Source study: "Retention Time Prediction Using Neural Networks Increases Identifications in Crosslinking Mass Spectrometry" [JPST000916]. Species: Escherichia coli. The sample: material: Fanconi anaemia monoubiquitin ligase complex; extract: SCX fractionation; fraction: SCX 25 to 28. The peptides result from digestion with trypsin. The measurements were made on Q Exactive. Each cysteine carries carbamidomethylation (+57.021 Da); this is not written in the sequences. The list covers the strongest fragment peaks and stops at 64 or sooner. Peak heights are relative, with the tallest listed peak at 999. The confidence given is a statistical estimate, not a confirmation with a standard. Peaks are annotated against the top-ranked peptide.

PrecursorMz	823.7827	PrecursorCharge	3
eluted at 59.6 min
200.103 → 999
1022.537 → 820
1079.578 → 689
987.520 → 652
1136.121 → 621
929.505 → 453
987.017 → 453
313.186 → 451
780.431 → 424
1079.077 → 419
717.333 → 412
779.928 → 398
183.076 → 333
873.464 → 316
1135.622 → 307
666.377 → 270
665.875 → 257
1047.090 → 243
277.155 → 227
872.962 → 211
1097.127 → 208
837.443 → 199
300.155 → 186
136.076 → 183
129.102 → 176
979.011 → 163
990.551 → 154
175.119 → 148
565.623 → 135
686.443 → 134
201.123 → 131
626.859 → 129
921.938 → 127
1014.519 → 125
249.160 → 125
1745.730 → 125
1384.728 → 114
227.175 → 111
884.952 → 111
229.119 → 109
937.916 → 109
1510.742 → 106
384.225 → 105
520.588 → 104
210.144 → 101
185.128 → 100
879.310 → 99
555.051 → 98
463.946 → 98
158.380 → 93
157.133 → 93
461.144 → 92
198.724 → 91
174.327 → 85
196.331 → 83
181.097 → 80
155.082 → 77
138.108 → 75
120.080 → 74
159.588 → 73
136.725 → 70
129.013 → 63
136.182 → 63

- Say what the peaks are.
  internal LA-CO	157.133
y1	175.119
b2-NH3	183.076
internal LA	185.128
b2	200.103
internal LS	201.123
internal LL	227.175
internal DL	229.119
internal LAD	300.155
b3	313.186
y11^2	665.875
y11^2 iso1	666.377
y5	686.443
y13^2	779.928
y13^2 iso1	780.431
y14^2	837.443
y15^2	872.962
y15^2 iso1	873.464
y16^2	929.505
y17^2	987.017
y17^2 iso1	987.520
y18^2	1022.537
y19^2	1079.077
y19^2 iso1	1079.578
y20^2	1135.622
y20^2 iso1	1136.121

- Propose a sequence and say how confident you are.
  AQLLADLADLDVLSTEDLKNRR (0.99)

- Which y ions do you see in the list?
  y1, y5, y11, y13, y14, y15, y16, y17, y18, y19 and y20.

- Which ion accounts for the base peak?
  It is b2 at m/z 200.103: the first 2 residues (AQ), charge 1+.

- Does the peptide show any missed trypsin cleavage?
  Missed sites: 2, after K19 and R21.